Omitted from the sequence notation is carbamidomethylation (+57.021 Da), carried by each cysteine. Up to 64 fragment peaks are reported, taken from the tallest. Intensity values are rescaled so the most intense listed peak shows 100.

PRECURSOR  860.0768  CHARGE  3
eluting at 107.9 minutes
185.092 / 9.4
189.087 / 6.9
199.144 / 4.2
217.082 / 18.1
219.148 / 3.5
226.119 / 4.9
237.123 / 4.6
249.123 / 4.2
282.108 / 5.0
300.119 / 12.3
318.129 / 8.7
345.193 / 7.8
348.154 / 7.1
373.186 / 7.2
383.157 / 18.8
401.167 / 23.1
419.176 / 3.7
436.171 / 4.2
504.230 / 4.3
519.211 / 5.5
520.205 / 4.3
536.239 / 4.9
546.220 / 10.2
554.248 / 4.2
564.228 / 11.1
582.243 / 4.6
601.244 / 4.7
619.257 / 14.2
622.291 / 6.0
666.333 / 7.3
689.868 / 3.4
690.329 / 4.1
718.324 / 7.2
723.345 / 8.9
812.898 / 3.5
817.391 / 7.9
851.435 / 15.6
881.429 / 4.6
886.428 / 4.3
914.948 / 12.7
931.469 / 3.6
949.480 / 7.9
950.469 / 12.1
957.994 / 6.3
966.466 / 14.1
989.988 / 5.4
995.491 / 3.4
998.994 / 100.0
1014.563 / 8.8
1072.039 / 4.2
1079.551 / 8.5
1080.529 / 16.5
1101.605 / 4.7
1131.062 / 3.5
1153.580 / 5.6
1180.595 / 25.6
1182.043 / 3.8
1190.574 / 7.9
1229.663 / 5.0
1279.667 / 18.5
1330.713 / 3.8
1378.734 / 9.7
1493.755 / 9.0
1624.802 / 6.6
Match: TDTTYPAGFMDVVTIDKTGENFR, probability 99%
Monoisotopic mass: 2577.2057 Da; Error: +1.1 ppm; Share of listed intensity explained: 68%; Bonds covered: 17 of 22; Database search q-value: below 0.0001; Protein match: 40S ribosomal protein S4 (NEMVEDRAFT_v1g173646, A7SRV8); Position in protein: 78-100; Precursor neutral mass: 2577.209 Da; Residues whose order the peaks leave open: T1-D2, G19-R23
Ion assignments:
y18++	998.994
y10	1180.595
b4-H2O	401.167
y11	1279.667
b2	217.082
y19++	1080.529
y7	851.435
int. PAGFMD	619.257
y8	966.466
y16++	914.948
b3-H2O	300.119
y17++	950.469
b5-H2O	564.228
y12	1378.734
y13	1493.755
y6	723.345
b3	318.129
y9	1079.551
int. PAGF	373.186
a2	189.087
y14	1624.802
y5	622.291
y18-H2O++	989.988
int. PAG	226.119
b5	582.243
y15++	886.428
int. PAGFM	504.230
a5	554.248
int. VV	199.144
b4	419.176
y14++	812.898
y20++	1131.062
y12++	689.868

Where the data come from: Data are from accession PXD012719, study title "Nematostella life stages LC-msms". The sample is from Nematostella vectensis. Proteins were subjected to digestion with trypsin. Note that the data were acquired on Q Exactive with HCD fragmentation.